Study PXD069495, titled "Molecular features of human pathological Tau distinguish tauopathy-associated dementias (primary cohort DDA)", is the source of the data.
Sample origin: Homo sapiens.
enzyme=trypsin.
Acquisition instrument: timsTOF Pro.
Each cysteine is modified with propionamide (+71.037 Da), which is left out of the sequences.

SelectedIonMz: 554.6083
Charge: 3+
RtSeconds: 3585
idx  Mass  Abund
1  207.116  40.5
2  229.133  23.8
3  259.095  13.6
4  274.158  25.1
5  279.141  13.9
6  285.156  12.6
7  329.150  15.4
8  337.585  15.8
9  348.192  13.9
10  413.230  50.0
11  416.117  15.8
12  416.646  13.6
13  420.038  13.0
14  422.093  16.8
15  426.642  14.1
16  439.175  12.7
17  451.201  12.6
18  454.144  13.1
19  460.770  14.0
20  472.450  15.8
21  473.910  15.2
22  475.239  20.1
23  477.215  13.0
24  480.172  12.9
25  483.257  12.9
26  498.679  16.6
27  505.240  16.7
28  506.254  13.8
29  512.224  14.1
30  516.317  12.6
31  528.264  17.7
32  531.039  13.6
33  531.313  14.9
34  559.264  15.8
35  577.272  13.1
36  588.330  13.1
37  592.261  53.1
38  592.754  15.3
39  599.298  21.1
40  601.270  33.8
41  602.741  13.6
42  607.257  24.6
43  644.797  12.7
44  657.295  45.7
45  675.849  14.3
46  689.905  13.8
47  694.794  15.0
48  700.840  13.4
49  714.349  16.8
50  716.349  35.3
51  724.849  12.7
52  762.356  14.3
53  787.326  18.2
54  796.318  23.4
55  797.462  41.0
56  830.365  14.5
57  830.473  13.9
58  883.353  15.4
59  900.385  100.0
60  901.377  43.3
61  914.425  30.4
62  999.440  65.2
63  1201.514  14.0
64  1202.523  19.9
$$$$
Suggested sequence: SFLIW(ox)VNEEDHTR
Confidence: probable
Runners-up: n/a
Mass error: +11.1 ppm; Matched intensity: 37%; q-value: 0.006; Measured neutral mass: 1660.803 Da
Peak assignments: 207.12 y3²⁺, 329.15 y5²⁺, 348.19 b3, 413.23 y3, 592.26 y9-H2O²⁺, 592.75 y9-NH3²⁺, 601.27 y9²⁺, 657.30 y5, 714.35 y11²⁺, 883.35 y7-NH3, 900.39 y7, 999.44 y8, 1201.51 y9, 1202.52 y9 M+1